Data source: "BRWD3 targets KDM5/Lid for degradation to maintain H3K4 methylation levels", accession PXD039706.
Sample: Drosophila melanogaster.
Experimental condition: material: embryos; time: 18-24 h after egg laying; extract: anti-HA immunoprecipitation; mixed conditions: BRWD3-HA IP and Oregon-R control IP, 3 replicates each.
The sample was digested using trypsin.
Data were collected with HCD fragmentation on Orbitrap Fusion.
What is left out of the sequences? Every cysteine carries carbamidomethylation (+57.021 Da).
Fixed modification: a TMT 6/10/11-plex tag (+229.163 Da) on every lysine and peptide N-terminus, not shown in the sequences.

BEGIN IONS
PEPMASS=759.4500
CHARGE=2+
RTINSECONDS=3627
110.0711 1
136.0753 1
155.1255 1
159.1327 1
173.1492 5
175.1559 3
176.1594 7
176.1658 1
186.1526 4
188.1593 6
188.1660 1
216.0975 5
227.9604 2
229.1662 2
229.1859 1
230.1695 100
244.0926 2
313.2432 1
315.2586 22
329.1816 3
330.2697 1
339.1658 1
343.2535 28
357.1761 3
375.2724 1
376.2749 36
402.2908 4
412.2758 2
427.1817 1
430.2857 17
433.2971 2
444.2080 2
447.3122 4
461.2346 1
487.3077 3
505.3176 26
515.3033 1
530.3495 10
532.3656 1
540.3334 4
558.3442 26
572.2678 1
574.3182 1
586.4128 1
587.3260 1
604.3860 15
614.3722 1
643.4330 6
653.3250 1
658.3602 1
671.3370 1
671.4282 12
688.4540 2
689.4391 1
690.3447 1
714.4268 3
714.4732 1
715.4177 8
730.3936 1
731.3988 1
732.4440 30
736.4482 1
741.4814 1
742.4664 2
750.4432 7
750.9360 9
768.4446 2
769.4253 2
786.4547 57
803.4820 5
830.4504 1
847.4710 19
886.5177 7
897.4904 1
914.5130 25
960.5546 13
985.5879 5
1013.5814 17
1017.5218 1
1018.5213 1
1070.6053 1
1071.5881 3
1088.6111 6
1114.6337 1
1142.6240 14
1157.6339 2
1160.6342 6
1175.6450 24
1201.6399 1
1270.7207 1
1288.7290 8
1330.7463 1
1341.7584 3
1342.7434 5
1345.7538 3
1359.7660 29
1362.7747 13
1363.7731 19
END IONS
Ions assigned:
mz,ion
376.2749,y1 +K
505.3176,y2 +E
604.3860,y3 +V
732.4440,y4 +Q
847.4710,y5 +D
960.5546,y6 +L
1088.6111,y7 +Q
1175.6450,y8 +S
343.2535,b1 +L
430.2857,b2 +S
558.3442,b3 +Q
671.4282,b4 +L
786.4547,b5 +D
914.5130,b6 +Q
1013.5814,b7 +V
1142.6240,b8 +E
487.3077,y2-18
714.4268,y4-18
715.4177,y4-17
830.4504,y5-17
1070.6053,y7-18
1071.5881,y7-17
1157.6339,y8-18
412.2758,b2-18
540.3334,b3-18
768.4446,b5-18
769.4253,b5-17
897.4904,b6-17
315.2586,a1
402.2908,a2
530.3495,a3
643.4330,a4
886.5177,a6
985.5879,a7
1114.6337,a8
750.4432,precursor-18^2
750.9360,precursor-17^2
216.0975,int(SQ)
244.0926,int(DQ)
329.1816,int(SQL)
357.1761,int(QLD)
444.2080,int(SQLD)
230.1695,cleaved tag
ID: LSQLDQVEK, confident, 99%
Calculated mass: 1516.8867 Da
Matched intensity: 77%
Source protein: ATP synthase subunit O, mitochondrial (ATPsynO, Q24439)
Location: 47-55
Observed mass: 1516.885 Da
Order not fixed by the main ion series: none